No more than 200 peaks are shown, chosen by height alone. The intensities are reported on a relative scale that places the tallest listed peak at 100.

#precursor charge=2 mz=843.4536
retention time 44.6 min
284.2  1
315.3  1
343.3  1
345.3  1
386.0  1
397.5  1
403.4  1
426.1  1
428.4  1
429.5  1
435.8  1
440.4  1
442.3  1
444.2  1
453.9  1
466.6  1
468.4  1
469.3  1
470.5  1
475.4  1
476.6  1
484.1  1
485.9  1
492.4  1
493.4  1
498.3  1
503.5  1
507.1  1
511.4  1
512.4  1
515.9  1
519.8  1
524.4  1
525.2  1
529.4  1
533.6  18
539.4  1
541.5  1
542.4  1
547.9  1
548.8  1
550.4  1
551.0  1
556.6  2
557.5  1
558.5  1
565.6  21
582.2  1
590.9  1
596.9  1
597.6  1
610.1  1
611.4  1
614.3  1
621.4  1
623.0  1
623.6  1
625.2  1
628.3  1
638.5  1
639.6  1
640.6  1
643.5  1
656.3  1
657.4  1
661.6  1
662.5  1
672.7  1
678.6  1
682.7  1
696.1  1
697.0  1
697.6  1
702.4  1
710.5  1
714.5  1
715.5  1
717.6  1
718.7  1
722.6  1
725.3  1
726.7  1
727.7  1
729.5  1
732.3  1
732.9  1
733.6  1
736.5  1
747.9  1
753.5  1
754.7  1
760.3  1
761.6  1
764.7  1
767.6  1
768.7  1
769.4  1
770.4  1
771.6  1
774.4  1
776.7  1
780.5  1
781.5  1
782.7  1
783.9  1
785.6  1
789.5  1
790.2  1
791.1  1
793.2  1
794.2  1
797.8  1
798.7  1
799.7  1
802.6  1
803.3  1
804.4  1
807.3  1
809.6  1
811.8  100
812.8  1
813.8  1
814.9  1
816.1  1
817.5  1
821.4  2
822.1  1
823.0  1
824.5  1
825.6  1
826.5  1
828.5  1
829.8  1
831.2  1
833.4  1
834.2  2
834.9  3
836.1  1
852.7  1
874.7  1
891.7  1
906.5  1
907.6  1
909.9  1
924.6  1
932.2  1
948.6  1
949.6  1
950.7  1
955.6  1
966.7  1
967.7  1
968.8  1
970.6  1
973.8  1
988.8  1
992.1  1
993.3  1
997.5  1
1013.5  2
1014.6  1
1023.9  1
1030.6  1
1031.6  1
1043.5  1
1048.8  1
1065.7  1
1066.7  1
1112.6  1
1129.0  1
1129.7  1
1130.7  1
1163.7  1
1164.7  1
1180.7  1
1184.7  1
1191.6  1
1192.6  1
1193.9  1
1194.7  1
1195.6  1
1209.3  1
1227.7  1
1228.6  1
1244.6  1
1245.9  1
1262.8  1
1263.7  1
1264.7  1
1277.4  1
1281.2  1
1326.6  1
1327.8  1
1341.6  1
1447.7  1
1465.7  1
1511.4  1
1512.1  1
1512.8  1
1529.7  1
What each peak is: 565.6 (y10^2), 533.6 (b11^2)
Assignment: TGAIVDVPVGREM(+15.99)LGR
Confidence in the match: 0.60
Also possible: another sequence or form (confidence 0.40)
Neutral mass: 1684.893 Da

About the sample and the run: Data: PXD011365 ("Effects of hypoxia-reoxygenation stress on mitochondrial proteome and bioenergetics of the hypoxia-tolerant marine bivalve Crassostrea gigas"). Derived from Magallana gigas. Recorded for this sample: material: gill mitochondria. enzyme=trypsin. Fragmented using CID. Fragments were measured at unit resolution, so match them within 0.5 m/z.